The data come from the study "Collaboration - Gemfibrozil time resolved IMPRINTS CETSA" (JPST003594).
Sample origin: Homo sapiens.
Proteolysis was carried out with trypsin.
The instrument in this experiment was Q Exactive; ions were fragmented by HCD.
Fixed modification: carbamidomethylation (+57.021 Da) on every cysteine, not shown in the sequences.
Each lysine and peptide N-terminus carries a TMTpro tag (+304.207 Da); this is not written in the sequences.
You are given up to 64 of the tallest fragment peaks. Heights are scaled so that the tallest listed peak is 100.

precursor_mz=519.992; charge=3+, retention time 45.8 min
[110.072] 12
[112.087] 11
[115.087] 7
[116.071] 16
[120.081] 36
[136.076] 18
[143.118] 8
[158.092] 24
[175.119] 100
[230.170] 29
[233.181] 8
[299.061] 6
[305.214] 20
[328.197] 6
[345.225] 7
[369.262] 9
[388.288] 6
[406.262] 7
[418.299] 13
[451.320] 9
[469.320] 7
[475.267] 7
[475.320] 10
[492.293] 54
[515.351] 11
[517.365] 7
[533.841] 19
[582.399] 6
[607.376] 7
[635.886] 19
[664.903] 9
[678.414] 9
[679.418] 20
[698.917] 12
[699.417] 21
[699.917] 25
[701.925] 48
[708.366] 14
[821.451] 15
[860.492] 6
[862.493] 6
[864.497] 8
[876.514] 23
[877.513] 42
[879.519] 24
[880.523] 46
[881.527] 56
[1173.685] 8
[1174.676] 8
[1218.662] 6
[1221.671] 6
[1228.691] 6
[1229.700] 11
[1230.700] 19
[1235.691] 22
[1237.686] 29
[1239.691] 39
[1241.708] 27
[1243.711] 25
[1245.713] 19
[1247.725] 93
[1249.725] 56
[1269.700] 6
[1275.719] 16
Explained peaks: y1 +R = 175.119 | y3 +GI = 345.225 | y4 +F = 492.293 | y6 +SE = 708.366 | y7 +L = 821.451 | b1++ +K = 369.262 | b3++ +LS = 469.320 | b4++ +E = 533.841 | b5++ +F = 607.376 | b6++ +G = 635.886 | y1-NH3 = 158.092 | y3-NH3 = 328.197 | y4-NH3 = 475.267 | R-NH3 immonium = 112.087 | F immonium = 120.081 | intact tag = 305.214
Match: KLSEFGIR (99%)
Modifications: only the fixed ones; Chemical formula: C59[13C]14H122N14[15N]4O18; Share of listed intensity explained: 28%; From protein: SUMO-activating enzyme subunit 2 (UBA2, Q9UBT2); Residues: 505-512; Species: Homo sapiens; Observed mass: 1556.954 Da